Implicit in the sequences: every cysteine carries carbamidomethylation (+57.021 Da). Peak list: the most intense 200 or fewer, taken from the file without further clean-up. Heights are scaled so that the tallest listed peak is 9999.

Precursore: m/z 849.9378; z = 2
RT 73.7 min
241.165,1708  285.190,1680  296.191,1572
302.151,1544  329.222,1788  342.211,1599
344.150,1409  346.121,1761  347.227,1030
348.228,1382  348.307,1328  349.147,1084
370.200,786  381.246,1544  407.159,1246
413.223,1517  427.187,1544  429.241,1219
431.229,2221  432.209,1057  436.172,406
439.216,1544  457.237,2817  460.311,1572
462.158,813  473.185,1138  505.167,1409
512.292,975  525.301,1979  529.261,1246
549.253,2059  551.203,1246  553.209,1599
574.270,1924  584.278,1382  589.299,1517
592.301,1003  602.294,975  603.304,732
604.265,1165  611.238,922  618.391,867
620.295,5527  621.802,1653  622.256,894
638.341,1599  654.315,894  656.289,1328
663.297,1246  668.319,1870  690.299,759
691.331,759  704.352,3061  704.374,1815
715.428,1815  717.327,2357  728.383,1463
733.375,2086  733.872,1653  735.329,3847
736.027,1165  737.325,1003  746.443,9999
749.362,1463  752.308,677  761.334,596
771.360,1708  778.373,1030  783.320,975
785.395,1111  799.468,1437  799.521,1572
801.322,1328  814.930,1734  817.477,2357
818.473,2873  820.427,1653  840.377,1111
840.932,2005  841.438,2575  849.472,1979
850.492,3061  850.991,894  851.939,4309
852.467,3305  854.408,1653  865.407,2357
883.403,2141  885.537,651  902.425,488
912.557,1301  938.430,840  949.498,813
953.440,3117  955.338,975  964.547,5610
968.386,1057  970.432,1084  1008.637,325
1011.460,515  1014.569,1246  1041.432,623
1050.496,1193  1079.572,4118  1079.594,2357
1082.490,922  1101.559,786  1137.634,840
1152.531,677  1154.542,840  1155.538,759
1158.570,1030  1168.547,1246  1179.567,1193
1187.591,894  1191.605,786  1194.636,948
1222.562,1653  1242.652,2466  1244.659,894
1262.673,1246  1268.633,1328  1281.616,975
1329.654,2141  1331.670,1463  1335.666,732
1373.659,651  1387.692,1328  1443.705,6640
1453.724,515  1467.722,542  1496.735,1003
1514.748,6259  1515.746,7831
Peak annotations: 347.227 (y3 +LSK); 460.311 (y4 +L); 618.391 (y6 +AS); 746.443 (y8 +GA); 817.477 (y9 +A); 964.547 (y10 +F); 1079.572 (y11 +D); 1242.652 (y12 +Y); 1329.654 (y13 +S); 1443.705 (y15 +GG); 1514.748 (y16 +A); 457.237 (b6); 620.295 (b7 +Y); 735.329 (b8 +D); 953.440 (b10 +FA); 1152.531 (b13 +GAA); 329.222 (y3-H2O); 799.468 (y9-H2O); 1496.735 (y16-H2O); 749.362 (y16-NH3 2+); 602.294 (b7-H2O); 717.327 (b8-H2O); 429.241 (a6); 840.932 (parent-H2O 2+); 841.438 (parent-NH3 2+); 1515.746 (y16 isotope)
Top candidate: ALAGGSYDFAGAASLLSK
Probability: 99%
Modifications: none; Formula: C76H119N19O25; Mass error: -0.8 ppm; Intensity explained: 36%; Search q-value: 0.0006; Taxon: Flavobacterium johnsoniae; Measured neutral mass: 1697.861 Da; Peptide ends: one end was not made by the enzyme; Order taken from the database: A1-L2, G11-A12, L16-K18

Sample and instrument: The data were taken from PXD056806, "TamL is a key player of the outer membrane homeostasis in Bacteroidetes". The sample comes from Flavobacterium johnsoniae. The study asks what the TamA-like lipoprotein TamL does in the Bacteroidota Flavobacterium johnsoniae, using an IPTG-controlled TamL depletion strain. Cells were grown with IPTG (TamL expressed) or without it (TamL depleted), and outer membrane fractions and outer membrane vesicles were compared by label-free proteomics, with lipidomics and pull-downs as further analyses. Digestion enzyme: trypsin. Acquired on timsTOF Pro.